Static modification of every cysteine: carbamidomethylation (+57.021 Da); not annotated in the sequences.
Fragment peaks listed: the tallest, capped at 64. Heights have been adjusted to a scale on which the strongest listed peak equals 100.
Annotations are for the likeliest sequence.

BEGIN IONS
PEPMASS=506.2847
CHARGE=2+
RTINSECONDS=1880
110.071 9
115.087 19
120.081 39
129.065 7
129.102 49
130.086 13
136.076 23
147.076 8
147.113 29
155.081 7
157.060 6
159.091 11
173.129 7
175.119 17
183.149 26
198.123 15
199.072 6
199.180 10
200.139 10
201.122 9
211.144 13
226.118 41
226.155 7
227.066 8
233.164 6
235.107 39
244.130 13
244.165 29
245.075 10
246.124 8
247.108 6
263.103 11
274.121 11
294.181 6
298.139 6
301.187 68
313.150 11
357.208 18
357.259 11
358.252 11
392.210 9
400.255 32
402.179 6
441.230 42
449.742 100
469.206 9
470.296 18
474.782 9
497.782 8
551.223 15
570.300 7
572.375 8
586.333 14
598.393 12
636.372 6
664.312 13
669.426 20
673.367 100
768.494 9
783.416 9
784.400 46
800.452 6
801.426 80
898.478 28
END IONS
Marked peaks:
mz,ion
147.113,y1 +K
244.165,y2 +P
301.187,y3 +G
400.255,y4 +V
586.333,y5 +W
673.367,y6 +S
801.426,y7 +Q
898.478,y8 +P
449.742,y8^2
211.144,b2 +LP
129.102,y1-H2O
130.086,y1-NH3
226.155,y2-H2O
783.416,y7-H2O
784.400,y7-NH3
392.210,y7-H2O^2
441.230,y8-NH3^2
183.149,a2
155.081,internal GP
198.123,internal PQ-CO
226.118,internal PQ
246.124,internal SW-CO
274.121,internal SW
313.150,internal PQS
402.179,internal QSW
159.091,imm W
Putative IDs:
* LPQSWVGPK, firm
Modified residues: none
Formula: C48H74N12O12
Theoretical neutral mass: 1010.5549 Da
Intensity explained: 64%

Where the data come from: The sample: run type: standard. The fragmentation method was HCD. These are synthetic peptides, not a digest.